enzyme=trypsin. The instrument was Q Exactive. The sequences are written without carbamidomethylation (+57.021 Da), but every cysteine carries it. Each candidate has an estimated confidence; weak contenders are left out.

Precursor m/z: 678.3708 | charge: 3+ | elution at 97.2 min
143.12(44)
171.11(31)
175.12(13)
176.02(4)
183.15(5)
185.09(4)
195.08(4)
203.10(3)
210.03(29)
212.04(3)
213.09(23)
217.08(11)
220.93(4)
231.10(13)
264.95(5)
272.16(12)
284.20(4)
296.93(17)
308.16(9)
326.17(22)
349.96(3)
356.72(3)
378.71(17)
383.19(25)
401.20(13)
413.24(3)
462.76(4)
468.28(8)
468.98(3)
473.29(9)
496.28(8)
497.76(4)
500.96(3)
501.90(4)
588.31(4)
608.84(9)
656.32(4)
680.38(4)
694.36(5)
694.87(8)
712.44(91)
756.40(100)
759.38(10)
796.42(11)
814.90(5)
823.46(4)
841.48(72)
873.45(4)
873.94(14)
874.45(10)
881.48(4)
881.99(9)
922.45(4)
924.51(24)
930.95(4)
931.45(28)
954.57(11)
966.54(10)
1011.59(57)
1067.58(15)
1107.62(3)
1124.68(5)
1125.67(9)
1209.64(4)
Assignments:
y1 +R 175.12
y4 +LQG 473.29
y5 +D 588.31
y7 +PA 756.40
y7^2+ 378.71
y9 +PL 966.54
y11 +DQ 1209.64
y16^2+ 881.48
b2 +GI 171.11
b3 +T 272.16
b10 1067.58
a2 143.12
PDI internal 326.17
First choice: GITPDIKVDQPLPADLQGR
Assignment confidence: very likely
PTMs: none
Backbone bonds with an ion: 8 of 18
Order taken from the database: G1-I2, P4-V8, D9-Q10, P11-L12, P13-A14, L16-G18
Probable co-eluting peptide: ETLGIEPELVVR (2+), giving b2 231.10, b4 401.20, y6 712.44, y7 841.48, y8 954.57, y9 1011.59, y10 1124.68